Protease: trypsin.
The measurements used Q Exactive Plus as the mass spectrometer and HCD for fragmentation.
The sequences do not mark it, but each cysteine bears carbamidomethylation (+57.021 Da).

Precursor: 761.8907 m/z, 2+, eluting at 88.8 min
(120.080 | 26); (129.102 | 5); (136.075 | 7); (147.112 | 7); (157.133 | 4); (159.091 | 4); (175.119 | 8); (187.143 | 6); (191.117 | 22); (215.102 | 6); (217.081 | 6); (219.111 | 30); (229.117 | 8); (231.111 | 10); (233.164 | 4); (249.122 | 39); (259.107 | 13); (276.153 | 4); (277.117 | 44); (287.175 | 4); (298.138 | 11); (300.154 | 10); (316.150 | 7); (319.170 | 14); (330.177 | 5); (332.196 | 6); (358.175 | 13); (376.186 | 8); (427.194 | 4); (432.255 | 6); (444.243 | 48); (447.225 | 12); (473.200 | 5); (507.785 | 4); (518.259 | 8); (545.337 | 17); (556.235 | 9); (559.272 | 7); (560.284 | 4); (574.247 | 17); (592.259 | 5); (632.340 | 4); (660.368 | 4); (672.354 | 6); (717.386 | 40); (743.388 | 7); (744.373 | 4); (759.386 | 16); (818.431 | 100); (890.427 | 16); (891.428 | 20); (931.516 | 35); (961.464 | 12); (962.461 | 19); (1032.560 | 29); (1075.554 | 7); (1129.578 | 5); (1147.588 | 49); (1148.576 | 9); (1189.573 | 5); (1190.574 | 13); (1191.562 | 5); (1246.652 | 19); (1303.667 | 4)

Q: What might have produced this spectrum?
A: EFVDTITGDLLGSR 0.99

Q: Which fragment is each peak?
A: 175.12 -> y1 | 319.17 -> y3 | 432.26 -> y4 | 545.34 -> y5 | 660.37 -> y6 | 717.39 -> y7 | 818.43 -> y8 | 931.52 -> y9 | 1032.56 -> y10 | 1147.59 -> y11 | 1246.65 -> y12 | 277.12 -> b2 | 376.19 -> b3 | 592.26 -> b5 | 507.79 -> y10-18^2 | 1129.58 -> y11-18 | 259.11 -> b2-18 | 358.18 -> b3-18 | 473.20 -> b4-18 | 574.25 -> b5-18 | 249.12 -> a2 | 215.10 -> internal-VD | 217.08 -> internal-DT | 229.12 -> internal-DL | 298.14 -> internal-VDT-18 | 316.15 -> internal-VDT | 120.08 -> imm. F
Probably co-isolated: AFIDLAMSIDPAEK, charge 2, m/z 760.89; its peaks: 147.11 -> y1 | 219.11 -> b2 | 276.15 -> y2 | 332.20 -> b3 | 444.24 -> y4 | 447.23 -> b4 | 559.27 -> y5 | 672.35 -> y6 | 759.39 -> y7 | 890.43 -> y8 | 961.46 -> y9 | 1189.57 -> y11